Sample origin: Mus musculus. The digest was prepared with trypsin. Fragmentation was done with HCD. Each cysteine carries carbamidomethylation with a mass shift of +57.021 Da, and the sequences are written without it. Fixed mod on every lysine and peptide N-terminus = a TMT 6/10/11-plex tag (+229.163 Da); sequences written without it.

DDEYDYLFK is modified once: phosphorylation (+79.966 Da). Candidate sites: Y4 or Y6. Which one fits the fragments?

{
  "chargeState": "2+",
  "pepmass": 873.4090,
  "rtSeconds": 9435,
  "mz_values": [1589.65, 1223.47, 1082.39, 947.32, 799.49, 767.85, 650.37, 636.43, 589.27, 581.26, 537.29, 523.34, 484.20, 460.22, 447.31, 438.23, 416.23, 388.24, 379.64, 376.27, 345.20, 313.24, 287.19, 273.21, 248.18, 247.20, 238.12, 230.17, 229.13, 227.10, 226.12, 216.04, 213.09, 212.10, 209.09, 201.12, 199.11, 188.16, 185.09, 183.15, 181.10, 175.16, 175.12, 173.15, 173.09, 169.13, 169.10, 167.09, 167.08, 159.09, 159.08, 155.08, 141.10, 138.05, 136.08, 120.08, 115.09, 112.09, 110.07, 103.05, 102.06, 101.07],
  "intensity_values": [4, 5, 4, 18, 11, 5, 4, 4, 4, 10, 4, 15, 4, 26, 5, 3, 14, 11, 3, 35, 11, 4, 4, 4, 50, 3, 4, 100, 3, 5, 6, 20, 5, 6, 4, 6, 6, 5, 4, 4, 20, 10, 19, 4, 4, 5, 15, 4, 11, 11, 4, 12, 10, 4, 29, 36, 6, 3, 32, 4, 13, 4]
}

Position of the modification: Y4. Written out: DDEY(ph)DYLFK. The signal assigned to y4+ at 799.49 and b5+ at 947.32 is compatible with Y4 and not with Y6.

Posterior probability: 99%
Ion assignments: 230.17 intact tag, 120.08 imm F, 376.27 y1+, 136.08 imm Y, 460.22 b2+, 216.04 imm Y(ph), 947.32 b5+, 523.34 y2+, 102.06 imm E, 345.20 b1+, 799.49 y4+, 1223.47 b7+, 636.43 y3+, 589.27 b3+